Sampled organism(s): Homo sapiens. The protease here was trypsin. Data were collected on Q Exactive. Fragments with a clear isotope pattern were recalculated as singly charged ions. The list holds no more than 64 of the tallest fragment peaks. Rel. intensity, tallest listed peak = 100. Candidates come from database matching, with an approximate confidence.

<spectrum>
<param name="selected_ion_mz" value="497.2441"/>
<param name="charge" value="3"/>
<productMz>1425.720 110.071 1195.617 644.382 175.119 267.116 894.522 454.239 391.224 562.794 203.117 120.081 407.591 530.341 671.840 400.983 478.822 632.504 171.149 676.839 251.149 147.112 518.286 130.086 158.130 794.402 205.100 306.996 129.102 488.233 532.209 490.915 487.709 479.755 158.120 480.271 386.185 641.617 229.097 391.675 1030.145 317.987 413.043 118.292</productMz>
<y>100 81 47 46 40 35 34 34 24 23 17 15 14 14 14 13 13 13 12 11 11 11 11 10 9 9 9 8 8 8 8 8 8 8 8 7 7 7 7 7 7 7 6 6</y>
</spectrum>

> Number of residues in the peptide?
The peptide has 12 residues.

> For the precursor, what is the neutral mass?
Neutral mass = 3 × (m/z − 1.00728) = 1488.710 Da.

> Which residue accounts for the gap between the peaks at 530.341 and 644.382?
Taking the difference yields 114.041, in agreement with asparagine (N), residue mass 114.043.

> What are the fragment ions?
{"y1 +R": 175.119, "y4 +LNK": 530.341, "y5 +N": 644.382, "y6 2+ +H": 391.224, "y7 +L": 894.522, "y9 2+ +DD": 562.794, "y10 +A": 1195.617, "y11 2+ +F": 671.840, "a2": 267.116, "int LH": 251.149, "imm. H": 110.071, "imm. F": 120.081}

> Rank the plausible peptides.
M[+15.9949]FADDLHNLNKR (prob. 99%)